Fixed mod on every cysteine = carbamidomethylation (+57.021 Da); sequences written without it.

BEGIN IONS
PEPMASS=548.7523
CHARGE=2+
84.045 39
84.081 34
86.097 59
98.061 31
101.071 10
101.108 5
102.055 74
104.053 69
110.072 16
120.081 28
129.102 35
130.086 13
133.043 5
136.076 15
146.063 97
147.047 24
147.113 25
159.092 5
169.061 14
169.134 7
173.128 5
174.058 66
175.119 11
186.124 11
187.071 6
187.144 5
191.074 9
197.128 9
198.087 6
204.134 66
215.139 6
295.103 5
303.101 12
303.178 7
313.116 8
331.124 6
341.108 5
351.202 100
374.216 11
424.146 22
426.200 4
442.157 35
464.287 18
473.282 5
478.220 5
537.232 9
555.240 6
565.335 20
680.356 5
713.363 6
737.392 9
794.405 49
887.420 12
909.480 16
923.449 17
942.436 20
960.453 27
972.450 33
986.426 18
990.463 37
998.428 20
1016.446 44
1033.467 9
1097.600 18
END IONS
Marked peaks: 147.11 [y1 +K]; 204.13 [y2 +G]; 351.20 [y3 +F]; 464.29 [y4 +I]; 565.34 [y5 +T]; 680.36 [y6 +D]; 794.41 [y8 +GG]; 923.45 [y9 +E]; 174.06 [b1 +[+42.0106]-M]; 303.10 [b2 +E]; 129.10 [y1-H2O]; 130.09 [y1-NH3]; 186.12 [y2-H2O]; 146.06 [a1]; 169.06 [EG-H2O internal]; 187.07 [EG internal]; 187.14 [TI-CO internal]; 197.13 [TI-H2O internal]; 215.14 [TI internal]; 331.12 [GGDT internal]; 84.05 [Imm-E-H2O]; 84.08 [Imm-K-NH3]; 86.10 [Imm-L/I]; 101.11 [Imm-K]; 102.06 [Imm-E]; 104.05 [Imm-M]; 120.08 [Imm-F]
Proposed sequence: [+42.0106]-MEGGDTIFGK
Conf.: almost certain, 99%
Mods: acetylation on the N-terminus; Chemical formula: C47H73N11O17S; Calculated monoisotopic mass: 1095.4907 Da; Precursor mass error: -0.6 ppm; Matched intensity: 62%; Bonds covered: 8 of 9; Protein match: HIT domain-containing protein (NEMVEDRAFT_v1g231092, A7SX81); Protein positions: 1-10; Species: Nematostella vectensis; Neutral mass: 1095.490 Da

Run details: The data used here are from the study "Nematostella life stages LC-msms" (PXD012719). This sample is of Nematostella vectensis origin. Proteins were proteolysed with trypsin. MS instrument: Q Exactive. These are deconvoluted peaks, so an ion of higher charge, the precursor included, can appear at its 1+ m/z.